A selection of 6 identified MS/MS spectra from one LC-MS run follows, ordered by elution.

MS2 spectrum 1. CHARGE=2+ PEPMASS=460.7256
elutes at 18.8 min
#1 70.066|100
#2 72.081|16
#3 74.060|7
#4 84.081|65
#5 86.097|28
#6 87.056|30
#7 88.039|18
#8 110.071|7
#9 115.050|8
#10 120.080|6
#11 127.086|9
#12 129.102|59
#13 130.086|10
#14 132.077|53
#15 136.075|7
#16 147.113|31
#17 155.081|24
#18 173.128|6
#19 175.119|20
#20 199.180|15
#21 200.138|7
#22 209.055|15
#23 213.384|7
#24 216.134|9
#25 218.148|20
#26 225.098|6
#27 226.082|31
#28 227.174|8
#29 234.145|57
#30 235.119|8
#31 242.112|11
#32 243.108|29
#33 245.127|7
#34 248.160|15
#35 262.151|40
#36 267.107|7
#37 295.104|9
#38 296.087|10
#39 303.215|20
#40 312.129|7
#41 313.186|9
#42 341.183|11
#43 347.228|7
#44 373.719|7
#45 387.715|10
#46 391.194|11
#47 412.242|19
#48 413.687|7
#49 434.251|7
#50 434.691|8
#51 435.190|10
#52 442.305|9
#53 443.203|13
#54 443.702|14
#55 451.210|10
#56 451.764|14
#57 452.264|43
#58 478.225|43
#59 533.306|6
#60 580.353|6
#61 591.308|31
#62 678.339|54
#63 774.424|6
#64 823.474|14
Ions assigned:
Imm-L/I 86.097
a(1) 87.056
y(1) 175.119
b(2)-H2O 225.098
b(2)-NH3 226.082
b(2) 243.108
y(2)-NH3 245.127
y(2) 262.151
b(3)-H2O 312.129
y(3) 391.194
y(4) 478.225
y(5) 591.308
y(6) 678.339
Peptide: NQSLSESR, very high, 99%
Precursor error: +0.8 ppm | Cleavage: one end was not made by the enzyme

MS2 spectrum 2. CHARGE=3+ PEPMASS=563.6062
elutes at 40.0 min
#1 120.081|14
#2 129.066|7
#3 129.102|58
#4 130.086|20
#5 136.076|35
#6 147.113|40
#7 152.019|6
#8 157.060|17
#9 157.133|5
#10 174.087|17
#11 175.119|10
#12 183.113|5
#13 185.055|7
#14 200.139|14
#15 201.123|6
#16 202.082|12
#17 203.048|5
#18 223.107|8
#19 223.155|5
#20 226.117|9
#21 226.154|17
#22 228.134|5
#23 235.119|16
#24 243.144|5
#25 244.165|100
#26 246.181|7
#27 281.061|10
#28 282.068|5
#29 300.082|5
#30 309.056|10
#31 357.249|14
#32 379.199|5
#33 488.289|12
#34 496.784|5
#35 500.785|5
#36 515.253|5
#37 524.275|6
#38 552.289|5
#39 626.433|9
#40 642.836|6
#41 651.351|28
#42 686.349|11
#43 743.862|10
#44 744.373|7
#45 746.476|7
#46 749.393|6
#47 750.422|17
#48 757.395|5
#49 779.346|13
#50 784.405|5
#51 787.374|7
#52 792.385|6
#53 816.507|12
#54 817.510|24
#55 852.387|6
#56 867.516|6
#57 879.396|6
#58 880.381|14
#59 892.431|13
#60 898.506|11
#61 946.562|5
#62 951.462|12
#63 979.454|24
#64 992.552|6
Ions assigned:
y(1)-H2O 129.102
y(1)-NH3 130.086
Imm-Y 136.076
y(1) 147.113
a(2) 174.087
b(2)-NH3 185.055
b(2) 202.082
y(2)-H2O 226.154
int NK 243.144
y(2) 244.165
b(3)-NH3 300.082
y(3) 357.249
y(4) 488.289
y(8)++ 496.784
y(10)++ 642.836
y(5) 651.351
y(11)++ 686.349
y(12)++ 743.862
y(6) 750.422
y(13)++ 787.374
y(8) 992.552
Peptide: NSDSYENKVYMLPK at M+1, very high, 99%

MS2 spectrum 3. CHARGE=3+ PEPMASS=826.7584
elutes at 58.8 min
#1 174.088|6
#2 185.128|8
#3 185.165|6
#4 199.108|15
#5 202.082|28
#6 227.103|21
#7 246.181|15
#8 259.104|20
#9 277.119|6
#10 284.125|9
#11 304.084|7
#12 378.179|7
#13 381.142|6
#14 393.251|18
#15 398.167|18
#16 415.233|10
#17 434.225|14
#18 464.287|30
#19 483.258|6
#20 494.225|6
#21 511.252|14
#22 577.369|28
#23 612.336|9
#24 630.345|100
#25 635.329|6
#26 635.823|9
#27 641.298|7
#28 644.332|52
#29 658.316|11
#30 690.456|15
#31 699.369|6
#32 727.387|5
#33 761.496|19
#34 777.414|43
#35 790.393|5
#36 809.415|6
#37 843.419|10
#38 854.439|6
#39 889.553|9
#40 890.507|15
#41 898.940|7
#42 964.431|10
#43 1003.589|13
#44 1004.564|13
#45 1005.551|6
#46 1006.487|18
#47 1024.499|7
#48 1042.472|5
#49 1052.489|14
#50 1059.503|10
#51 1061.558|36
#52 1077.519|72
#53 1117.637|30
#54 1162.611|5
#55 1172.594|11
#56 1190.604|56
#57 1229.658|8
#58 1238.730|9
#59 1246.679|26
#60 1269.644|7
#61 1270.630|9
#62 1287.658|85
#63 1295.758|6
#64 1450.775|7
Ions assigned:
int AI 185.128
int PE-CO 199.108
int PE 227.103
int PEG 284.125
int PEGN 398.167
y(4) 434.225
int PEGNL 511.252
y(6)-H2O 612.336
y(6) 630.345
b(12)-H2O++ 635.329
b(12)-NH3++ 635.823
b(12)++ 644.332
int PEGNLF 658.316
b(6) 699.369
y(14)-H2O++ 727.387
y(7) 777.414
y(15)-NH3++ 809.415
b(8) 843.419
y(8) 890.507
b(9) 1006.487
b(10)-H2O 1059.503
y(10) 1061.558
b(10) 1077.519
a(11) 1162.611
b(11)-H2O 1172.594
b(11) 1190.604
b(12)-H2O 1269.644
b(12)-NH3 1270.630
b(12) 1287.658
Peptide: IKVNEDGSYAIPEGNLFPVGTEK at M+1, very high, 99%

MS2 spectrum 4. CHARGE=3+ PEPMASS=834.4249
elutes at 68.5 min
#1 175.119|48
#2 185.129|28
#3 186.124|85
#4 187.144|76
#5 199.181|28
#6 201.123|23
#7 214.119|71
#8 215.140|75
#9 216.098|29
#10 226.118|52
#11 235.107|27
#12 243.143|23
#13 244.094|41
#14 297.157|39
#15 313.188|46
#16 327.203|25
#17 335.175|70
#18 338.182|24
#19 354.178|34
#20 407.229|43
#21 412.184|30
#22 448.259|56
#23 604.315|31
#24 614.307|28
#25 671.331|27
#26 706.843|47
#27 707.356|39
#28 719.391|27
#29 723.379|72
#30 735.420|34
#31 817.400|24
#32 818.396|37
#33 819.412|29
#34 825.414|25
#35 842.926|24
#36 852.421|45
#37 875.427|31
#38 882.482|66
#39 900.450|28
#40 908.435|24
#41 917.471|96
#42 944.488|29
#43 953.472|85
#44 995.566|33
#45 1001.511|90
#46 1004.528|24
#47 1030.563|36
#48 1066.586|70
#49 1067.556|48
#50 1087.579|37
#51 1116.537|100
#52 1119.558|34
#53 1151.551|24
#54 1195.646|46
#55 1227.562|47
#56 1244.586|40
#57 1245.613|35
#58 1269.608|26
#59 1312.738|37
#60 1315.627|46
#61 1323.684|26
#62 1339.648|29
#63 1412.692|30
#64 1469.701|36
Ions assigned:
b(2) 185.129
int GPA 226.118
int PAQ 297.157
y(3) 335.175
int GPAQ 354.178
int PAQD 412.184
y(4) 448.259
b(6) 671.331
y(13)++ 706.843
b(7) 818.396
b(8)-NH3 900.450
b(8) 917.471
y(8) 944.488
y(9) 1001.511
b(9) 1030.563
b(10) 1087.579
y(10) 1116.537
y(11)-NH3 1227.562
y(11) 1244.586
y(12) 1315.627
y(13) 1412.692
y(14) 1469.701
Peptide: ALEKNDFVIGPAQDGGYYLLGMK at M+2, very high, 99%

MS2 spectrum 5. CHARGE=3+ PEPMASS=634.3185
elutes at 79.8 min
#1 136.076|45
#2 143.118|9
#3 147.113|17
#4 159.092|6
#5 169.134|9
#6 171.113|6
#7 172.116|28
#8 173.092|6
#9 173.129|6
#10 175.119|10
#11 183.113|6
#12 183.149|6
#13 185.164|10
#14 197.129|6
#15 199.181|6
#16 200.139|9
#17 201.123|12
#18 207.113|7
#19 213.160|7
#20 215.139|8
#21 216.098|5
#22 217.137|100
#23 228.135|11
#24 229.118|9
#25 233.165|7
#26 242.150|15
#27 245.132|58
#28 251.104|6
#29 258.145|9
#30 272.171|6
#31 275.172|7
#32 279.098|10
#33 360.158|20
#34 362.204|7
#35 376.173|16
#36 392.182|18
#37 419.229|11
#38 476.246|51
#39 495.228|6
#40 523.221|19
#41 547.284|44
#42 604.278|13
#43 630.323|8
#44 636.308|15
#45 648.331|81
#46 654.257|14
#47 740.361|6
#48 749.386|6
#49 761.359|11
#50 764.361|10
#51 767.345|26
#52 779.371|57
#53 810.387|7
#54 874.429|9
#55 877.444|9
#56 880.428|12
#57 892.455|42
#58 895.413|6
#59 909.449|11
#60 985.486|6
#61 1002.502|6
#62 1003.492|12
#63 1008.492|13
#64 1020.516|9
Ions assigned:
Imm-Y 136.076
y(1) 147.113
y(3)-NH3++ 173.092
int ID-CO 201.123
int SQ 216.098
a(2) 217.137
int ID 229.118
int LQ 242.150
b(2) 245.132
int DY-CO 251.104
y(2)-NH3 258.145
y(2) 275.172
int DY 279.098
int MID 360.158
y(3) 362.204
b(3) 376.173
int IDY 392.182
y(4) 419.229
y(5) 476.246
int MIDY 523.221
y(6) 547.284
b(5) 604.278
y(7)-H2O 630.323
y(7) 648.331
y(8)-H2O 761.359
b(6) 767.345
y(8) 779.371
b(7) 880.428
y(9) 892.455
y(10)-H2O 1002.502
y(10)-NH3 1003.492
b(8) 1008.492
y(10) 1020.516
Peptide: MIMIDYLQLMTAGGSQK at M+1, very high, 99%

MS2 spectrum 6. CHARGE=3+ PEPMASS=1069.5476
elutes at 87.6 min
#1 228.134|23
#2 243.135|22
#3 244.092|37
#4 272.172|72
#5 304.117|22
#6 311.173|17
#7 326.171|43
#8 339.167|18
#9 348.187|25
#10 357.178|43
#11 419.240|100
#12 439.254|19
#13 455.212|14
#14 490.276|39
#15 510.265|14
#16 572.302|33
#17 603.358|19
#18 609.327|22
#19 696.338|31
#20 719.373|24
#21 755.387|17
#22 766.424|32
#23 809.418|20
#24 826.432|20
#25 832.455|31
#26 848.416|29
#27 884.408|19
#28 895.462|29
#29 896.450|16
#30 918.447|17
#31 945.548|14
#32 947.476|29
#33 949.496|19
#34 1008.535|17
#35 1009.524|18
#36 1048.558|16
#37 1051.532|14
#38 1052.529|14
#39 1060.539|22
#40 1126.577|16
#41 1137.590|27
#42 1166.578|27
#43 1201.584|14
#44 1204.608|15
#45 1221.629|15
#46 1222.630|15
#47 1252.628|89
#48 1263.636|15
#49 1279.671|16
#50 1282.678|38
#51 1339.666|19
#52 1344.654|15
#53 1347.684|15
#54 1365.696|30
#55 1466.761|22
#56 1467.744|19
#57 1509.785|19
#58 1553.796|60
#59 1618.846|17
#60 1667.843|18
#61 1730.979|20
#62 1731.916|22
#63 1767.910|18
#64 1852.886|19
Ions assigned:
int NI 228.134
int EL 243.135
b(2) 244.092
y(2) 272.172
b(3)-H2O 339.167
b(3) 357.178
y(3) 419.240
y(4) 490.276
b(5)-NH3 510.265
y(5) 603.358
b(6)-NH3 609.327
b(7) 755.387
y(6) 766.424
b(8)-NH3 809.418
b(8) 826.432
y(7) 895.462
y(8) 1008.535
y(9) 1137.590
b(11) 1222.630
y(10) 1252.628
y(11)-H2O 1347.684
y(11) 1365.696
y(12) 1466.761
y(13) 1553.796
y(15) 1767.910
Peptide: ENILGVEAPLWSETISTIDELEYLAFPR at M+1, very high, 99%

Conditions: Sampled organism(s): Maribacter sp. MAR_2009_72. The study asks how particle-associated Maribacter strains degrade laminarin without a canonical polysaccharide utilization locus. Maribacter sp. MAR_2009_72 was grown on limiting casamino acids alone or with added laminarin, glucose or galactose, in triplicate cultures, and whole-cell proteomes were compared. Experimental condition: strain: MAR_2009_72 (DSM 29384); material: cells; medium: HaHa_100V with 0.3 g/L casamino acids; treatment: galactose; dose: 2 g/L; time: harvest at OD600 0.25. Proteolysis was carried out with trypsin. Mass spectrometer: Q Exactive HF. Fragmentation method: HCD.